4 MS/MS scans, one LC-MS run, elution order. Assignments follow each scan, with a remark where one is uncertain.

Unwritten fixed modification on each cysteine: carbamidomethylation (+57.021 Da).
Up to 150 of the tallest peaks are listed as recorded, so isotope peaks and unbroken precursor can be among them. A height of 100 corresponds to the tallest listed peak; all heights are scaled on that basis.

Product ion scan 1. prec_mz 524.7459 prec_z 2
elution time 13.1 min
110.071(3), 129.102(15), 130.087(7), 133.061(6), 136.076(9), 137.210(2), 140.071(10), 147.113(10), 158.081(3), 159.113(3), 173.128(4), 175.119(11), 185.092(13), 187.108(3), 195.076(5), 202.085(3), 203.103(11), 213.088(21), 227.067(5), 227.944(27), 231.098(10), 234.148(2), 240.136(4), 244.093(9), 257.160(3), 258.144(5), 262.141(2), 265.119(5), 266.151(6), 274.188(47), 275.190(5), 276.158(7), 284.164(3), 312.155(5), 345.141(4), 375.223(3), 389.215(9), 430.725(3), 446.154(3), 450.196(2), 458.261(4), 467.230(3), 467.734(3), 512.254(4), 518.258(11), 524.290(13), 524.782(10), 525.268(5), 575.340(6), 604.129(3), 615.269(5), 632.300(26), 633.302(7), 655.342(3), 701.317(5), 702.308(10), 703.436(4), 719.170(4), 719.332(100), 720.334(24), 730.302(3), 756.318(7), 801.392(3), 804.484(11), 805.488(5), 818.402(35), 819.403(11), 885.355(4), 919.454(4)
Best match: ETVSNEDVR [good, 90%]
Elemental formula: C41H69N13O19
Calculated monoisotopic mass: 1047.4833 Da
Explained intensity: 59%
Organism: Heterocephalus glaber
Peptide ends: one end was not made by the enzyme
Stretches of unproven order: none
Ion assignments:
internal VS-CO	159.11
y1+	175.12
internal VS	187.11
a2+	203.10
b2-H2O+	213.09
b2+	231.10
internal NE	244.09
y2-NH3+	257.16
y2+	274.19
y2+ isotope	275.19
b3-H2O+	312.16
y3+	389.22
internal SNED	446.15
y4+	518.26
y5-NH3+	615.27
y5+	632.30
y5+ isotope	633.30
y6-H2O+	701.32
y6-NH3+	702.31
y6+	719.33
y6+ isotope	720.33
y7+	818.40
y7+ isotope	819.40
y8+	919.45

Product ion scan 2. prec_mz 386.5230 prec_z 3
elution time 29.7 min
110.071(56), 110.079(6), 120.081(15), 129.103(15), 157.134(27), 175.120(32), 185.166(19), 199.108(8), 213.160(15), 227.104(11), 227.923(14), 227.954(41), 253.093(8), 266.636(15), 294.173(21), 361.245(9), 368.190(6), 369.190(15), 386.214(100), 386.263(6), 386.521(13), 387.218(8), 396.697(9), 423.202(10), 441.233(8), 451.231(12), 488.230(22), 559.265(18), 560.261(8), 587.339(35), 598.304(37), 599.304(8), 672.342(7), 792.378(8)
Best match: HDLGHFM[Dioxidation]LR [good, 90%]
Elemental formula: C50H76N16O14S
Calculated monoisotopic mass: 1156.5448 Da
Explained intensity: 32%
Stretches of unproven order: H1-D2, M7-L8
Ion assignments:
immonium H	110.07
immonium F	120.08
y1+	175.12
b2+	253.09
y5++	368.19
y6++	396.70
b4+	423.20
y3+	451.23
y4+	598.30
y4+ isotope	599.30
y6+	792.38

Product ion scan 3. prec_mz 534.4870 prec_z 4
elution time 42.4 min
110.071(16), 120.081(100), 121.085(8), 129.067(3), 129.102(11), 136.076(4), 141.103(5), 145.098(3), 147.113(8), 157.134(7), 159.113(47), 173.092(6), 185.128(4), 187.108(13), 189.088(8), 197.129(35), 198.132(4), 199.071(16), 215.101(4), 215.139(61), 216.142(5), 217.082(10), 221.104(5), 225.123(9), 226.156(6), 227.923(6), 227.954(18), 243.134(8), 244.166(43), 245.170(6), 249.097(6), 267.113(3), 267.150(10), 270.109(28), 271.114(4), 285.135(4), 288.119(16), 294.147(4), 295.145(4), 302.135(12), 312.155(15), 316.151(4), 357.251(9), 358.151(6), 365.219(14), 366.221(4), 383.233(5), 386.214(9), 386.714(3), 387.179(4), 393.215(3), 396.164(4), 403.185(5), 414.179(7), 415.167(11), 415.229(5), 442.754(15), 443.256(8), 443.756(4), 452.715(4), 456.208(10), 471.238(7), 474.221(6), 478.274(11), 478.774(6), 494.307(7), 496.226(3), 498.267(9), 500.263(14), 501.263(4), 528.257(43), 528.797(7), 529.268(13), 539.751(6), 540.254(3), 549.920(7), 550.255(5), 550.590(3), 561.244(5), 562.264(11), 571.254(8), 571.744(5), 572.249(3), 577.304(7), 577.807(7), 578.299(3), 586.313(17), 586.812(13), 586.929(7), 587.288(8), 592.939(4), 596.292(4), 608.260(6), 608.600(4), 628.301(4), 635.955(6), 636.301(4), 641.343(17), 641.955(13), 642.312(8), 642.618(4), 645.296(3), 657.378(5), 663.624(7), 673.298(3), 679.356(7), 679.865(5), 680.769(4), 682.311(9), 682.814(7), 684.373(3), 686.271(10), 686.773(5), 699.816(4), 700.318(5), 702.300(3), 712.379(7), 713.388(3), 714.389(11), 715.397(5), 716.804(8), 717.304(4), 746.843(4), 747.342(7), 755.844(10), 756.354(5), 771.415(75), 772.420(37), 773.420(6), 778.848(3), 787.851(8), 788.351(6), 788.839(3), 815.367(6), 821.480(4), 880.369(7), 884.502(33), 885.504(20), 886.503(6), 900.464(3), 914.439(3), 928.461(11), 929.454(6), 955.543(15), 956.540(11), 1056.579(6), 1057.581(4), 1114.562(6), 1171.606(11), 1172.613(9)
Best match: FFEHFGDLSSPSAIM[Oxidation]GNPK plus a calcium ion in place of two protons (+37.947 Da), site not determined [tentative, 40%]
Ion assignments:
immonium H	110.07
immonium F	120.08
immonium F isotope	121.09
y1-H2O+	129.10
y1+	147.11
y2-H2O+	226.16
y2+	244.17
y2+ isotope	245.17
a2+	267.15
b2+	295.15
y4+	415.23
y5-CH4SO+	498.27
b4+	561.24
y5+	562.26
y16+++	571.25
b12-H2O++	686.27
b12-H2O++ isotope	686.77
y15-CH4SO++	755.84
y15-H2O++	778.85
y15++	787.85
y15++ isotope	788.35
b16-H2O++	880.37

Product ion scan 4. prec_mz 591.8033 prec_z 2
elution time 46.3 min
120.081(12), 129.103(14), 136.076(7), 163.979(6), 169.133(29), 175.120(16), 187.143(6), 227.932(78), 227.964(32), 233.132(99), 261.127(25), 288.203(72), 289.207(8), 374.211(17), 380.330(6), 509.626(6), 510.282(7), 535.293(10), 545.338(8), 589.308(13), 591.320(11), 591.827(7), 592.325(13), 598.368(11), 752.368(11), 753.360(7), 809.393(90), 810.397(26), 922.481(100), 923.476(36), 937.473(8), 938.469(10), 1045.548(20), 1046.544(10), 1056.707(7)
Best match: M[Oxidation]ILGYWDLR [firm, 99%]
Elemental formula: C55H83N13O14S
Calculated monoisotopic mass: 1181.5903 Da
Explained intensity: 58%
Organism: Heterocephalus glaber
Peptide ends: one end was not made by the enzyme
Stretches of unproven order: M1-I2, W6-D7
Ion assignments:
immonium Y	136.08
y1+	175.12
a2+	233.13
b2+	261.13
y2+	288.20
y2+ isotope	289.21
b3+	374.21
y4+	589.31
y5+	752.37
y6+	809.39
y6+ isotope	810.40
y7+	922.48

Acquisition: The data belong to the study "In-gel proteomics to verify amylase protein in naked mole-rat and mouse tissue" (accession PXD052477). Species in the dataset: Mus musculus and Heterocephalus glaber. The study asks how naked mole-rat hearts handle glycogen under anoxia and whether amylase protein is present in naked mole-rat and mouse organs. Heart, liver and brain homogenates from both species were separated by SDS-PAGE, and bands in the expected amylase size ranges were excised and analysed by proteomics to verify amylase. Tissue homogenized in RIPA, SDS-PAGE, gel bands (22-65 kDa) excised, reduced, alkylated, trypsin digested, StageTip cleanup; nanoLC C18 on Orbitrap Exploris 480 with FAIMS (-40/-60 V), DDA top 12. Enzyme used for proteolysis: trypsin. The fragmentation method was HCD, and the measurements were made on Orbitrap Exploris 480.